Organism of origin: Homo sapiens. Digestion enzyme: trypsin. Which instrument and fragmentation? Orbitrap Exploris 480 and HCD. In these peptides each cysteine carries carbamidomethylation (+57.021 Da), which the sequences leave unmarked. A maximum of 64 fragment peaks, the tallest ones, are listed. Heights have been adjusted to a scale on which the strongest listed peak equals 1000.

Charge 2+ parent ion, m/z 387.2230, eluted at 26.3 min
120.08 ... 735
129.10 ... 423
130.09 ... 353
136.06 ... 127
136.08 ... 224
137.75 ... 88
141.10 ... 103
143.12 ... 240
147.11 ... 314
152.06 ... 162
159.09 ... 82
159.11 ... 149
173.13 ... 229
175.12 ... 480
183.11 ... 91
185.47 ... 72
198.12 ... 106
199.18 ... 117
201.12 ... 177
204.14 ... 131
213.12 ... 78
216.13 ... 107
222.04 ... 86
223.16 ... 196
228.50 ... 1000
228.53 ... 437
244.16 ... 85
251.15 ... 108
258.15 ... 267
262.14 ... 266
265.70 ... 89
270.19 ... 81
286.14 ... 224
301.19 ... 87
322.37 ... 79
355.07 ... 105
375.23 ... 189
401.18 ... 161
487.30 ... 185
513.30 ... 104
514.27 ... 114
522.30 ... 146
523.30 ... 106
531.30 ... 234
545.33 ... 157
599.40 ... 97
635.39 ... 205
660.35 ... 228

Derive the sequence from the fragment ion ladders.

The neutral mass calculated from the precursor m/z 387.2230 and charge 2+ is 772.431 Da.

The y series is read from the C-terminus and starts from water plus a proton (19.018):
y1 147.11: +128.09 = K
y2 262.14: +115.03 = D
y3 375.23: +113.09 = L/I
y5 545.33: +170.10 = perhaps A + V, or G + L/I (order unknown)
y6 660.35: +115.02 = D
From the end of the y ladder to the whole peptide (MH+): 113.09 = L/I

The steps fix LD{170.10}LDK, where a mass stands for residues that they leave open. Read L as L or I.

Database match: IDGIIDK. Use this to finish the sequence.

The gap of 170.10 is GI, calculated 170.106.
Its calculated mass is 772.433 Da, and the precursor gives 772.431.

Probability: 98%
Fragment assignments: 129.10 = y1-H2O; 130.09 = y1-NH3; 147.11 = y1; 258.15 = a3; 262.14 = y2; 660.35 = y6; 286.14 = b3; 375.23 = y3; 201.12 = a2; 545.33 = y5